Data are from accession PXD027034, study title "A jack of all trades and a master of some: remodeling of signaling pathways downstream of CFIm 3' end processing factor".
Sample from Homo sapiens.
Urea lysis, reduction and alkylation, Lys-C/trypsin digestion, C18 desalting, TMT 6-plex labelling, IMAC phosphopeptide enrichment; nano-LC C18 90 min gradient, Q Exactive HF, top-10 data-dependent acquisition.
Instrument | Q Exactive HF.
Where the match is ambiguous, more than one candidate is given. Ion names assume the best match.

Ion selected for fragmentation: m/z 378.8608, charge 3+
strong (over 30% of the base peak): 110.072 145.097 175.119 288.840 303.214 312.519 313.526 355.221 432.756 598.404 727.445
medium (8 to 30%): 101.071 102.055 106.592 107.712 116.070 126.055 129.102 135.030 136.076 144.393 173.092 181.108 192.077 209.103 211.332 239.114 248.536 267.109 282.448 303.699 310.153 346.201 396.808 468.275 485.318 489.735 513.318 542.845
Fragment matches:
102.055  immonium E
110.072  immonium H
145.097  a_2
173.092  b_2
175.119  y_1
181.108  AH-CO internal
209.103  AH internal
239.114  HE-CO internal
267.109  HE internal
303.214  y_2
310.153  b_3
346.201  prec-H3PO4+++
432.756  y_7-H3PO4++
468.275  y_8-H3PO4++
485.318  y_4-H3PO4
598.404  y_5-H3PO4
727.445  y_6-H3PO4
Likeliest peptide: TAHEIS[Phospho]LKR
Confidence in the match: 99%
Molecular formula: C45H80N15O17P; Calculated monoisotopic mass: 1133.5594 Da; Matched intensity: 61%; Bonds covered: 4 of 8; From protein: Nuclear receptor corepressor 1 (NCOR1, O75376); Position in protein: 1237-1245; Neutral mass: 1133.561 Da